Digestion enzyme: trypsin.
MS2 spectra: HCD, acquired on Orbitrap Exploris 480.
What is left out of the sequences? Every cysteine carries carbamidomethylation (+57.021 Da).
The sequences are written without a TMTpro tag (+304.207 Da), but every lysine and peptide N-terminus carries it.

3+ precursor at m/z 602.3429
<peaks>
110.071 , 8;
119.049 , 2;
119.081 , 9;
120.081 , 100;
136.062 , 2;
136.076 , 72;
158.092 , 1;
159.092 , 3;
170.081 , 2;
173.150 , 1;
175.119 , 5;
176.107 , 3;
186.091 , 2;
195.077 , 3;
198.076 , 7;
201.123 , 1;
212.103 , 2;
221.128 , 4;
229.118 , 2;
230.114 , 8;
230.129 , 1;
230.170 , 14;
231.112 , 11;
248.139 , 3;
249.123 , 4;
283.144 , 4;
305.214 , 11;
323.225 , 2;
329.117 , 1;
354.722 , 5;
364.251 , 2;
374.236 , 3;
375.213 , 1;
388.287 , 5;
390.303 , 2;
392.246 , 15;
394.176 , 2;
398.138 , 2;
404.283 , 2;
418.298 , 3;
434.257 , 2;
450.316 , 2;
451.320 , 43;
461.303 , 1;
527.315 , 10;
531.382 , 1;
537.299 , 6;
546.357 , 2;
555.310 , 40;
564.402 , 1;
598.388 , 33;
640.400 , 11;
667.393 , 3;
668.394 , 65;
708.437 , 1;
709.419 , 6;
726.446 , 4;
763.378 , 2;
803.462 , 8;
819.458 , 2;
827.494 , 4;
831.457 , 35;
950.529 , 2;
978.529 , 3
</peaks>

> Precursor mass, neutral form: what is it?
1804.007 Da; that is (m/z − 1.00728) times 3.

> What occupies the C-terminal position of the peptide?
K (lysine).

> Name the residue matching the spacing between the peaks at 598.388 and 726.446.
Delta = 128.058; match: glutamine (Q) (residue mass 128.059).

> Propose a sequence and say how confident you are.
- SYLYFTQFK: firm, 99%

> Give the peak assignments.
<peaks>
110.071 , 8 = ?;
119.049 , 2 = ?;
119.081 , 9 = ?;
120.081 , 100 = Imm-F;
136.062 , 2 = ?;
136.076 , 72 = Imm-Y;
158.092 , 1 = ?;
159.092 , 3 = ?;
170.081 , 2 = ?;
173.150 , 1 = ?;
175.119 , 5 = ?;
176.107 , 3 = ?;
186.091 , 2 = ?;
195.077 , 3 = ?;
198.076 , 7 = ?;
201.123 , 1 = ?;
212.103 , 2 = internal TQ-H2O;
221.128 , 4 = internal FT-CO;
229.118 , 2 = ?;
230.114 , 8 = internal TQ;
230.129 , 1 = ?;
230.170 , 14 = ?;
231.112 , 11 = internal FT-H2O;
248.139 , 3 = ?;
249.123 , 4 = internal FT;
283.144 , 4 = ?;
305.214 , 11 = whole tag;
323.225 , 2 = ?;
329.117 , 1 = ?;
354.722 , 5 = ?;
364.251 , 2 = a1;
374.236 , 3 = ?;
375.213 , 1 = ?;
388.287 , 5 = ?;
390.303 , 2 = ?;
392.246 , 15 = b1;
394.176 , 2 = ?;
398.138 , 2 = ?;
404.283 , 2 = ?;
418.298 , 3 = ?;
434.257 , 2 = ?;
450.316 , 2 = ?;
451.320 , 43 = y1;
461.303 , 1 = ?;
527.315 , 10 = a2;
531.382 , 1 = ?;
537.299 , 6 = b2-H2O;
546.357 , 2 = ?;
555.310 , 40 = b2;
564.402 , 1 = ?;
598.388 , 33 = y2;
640.400 , 11 = a3;
667.393 , 3 = ?;
668.394 , 65 = b3;
708.437 , 1 = y3-H2O;
709.419 , 6 = y3-NH3;
726.446 , 4 = y3;
763.378 , 2 = ?;
803.462 , 8 = a4;
819.458 , 2 = ?;
827.494 , 4 = y4;
831.457 , 35 = b4;
950.529 , 2 = a5;
978.529 , 3 = b5
</peaks>

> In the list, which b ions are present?
b1, b2, b3, b4 and b5.

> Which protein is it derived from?
Myeloid-derived growth factor (MYDGF, Q969H8), residues 101 to 109.